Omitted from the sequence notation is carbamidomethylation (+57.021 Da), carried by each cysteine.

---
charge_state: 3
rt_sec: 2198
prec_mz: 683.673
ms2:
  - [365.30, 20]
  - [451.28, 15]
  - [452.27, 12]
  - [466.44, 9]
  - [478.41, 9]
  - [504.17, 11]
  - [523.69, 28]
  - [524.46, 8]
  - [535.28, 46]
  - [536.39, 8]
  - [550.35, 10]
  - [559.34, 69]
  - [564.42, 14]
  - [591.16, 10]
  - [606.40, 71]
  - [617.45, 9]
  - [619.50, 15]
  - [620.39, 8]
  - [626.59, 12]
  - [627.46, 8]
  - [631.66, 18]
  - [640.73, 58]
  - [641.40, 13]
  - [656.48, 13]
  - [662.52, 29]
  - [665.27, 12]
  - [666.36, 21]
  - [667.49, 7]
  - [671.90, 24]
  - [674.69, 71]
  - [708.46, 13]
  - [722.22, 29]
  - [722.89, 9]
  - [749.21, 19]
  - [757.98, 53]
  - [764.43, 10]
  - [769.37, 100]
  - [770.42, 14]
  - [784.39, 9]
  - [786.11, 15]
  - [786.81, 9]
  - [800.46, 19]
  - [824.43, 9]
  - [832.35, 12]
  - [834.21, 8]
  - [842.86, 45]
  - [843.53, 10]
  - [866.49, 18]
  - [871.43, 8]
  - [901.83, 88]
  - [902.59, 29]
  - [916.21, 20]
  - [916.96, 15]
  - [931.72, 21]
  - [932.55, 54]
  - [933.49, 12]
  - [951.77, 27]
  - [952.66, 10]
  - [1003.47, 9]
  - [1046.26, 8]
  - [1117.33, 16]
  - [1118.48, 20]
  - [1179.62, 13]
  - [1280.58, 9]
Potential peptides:
#1 M[+15.9949]VAADKAEVDAYYAGLFAK [99%]
Theoretical neutral mass: 2047.9925 Da
Matched intensity: 58%
Cleavages seen: 12 of 18
Protein match: Trifunctional nucleotide phosphoesterase protein YfkN (yfkN, A0A136WB94)
Residues: 307-325
Taxon: Anaerotignum neopropionicum
Neutral mass: 2047.997 Da
Stretches of unproven order: M1-V2, A4-D5, K6-E8, F17-K19
Assignments:
769.37 y7
901.83 y17(2+)
606.40 y6
559.34 b11(2+)
640.73 b12(2+)
932.55 y8
757.98 b14(2+)
535.28 y5
842.86 b16(2+)
722.22 b13(2+)
523.69 b10(2+)
365.30 y3
1118.48 y10
866.49 y16(2+)
770.42 y7+i
832.35 b8
933.49 y8+i
504.17 b5
466.44 b9(2+)
478.41 y4
1280.58 b12
1003.47 y9
786.81 b15(2+)
536.39 y5+i
1046.26 b10
834.21 b16-H2O(2+)

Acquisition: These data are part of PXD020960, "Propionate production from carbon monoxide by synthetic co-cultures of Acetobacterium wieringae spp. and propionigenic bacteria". The study covers Acetobacterium wieringae and Anaerotignum neopropionicum DSM 3847. The sample: strain: Acetobacterium wieringae strain JM + Anaerotignum neopropionicum DSM 3847; material: cell pellet; treatment: carbon monoxide with 20 mM acetate; medium: basal medium with 1 mM formate, 0.1 g/L yeast extract, 20 mM acetate, CO/N2/CO2 (50:30:20) headspace; time: day 15; extract: SDS lysate, in-gel trypsin digest; fraction: gel slice 2. Proteins were subjected to digestion with trypsin. Fragmentation by CID; spectra measured on LTQ Orbitrap. MS2 resolution: low (0.5 m/z tolerance).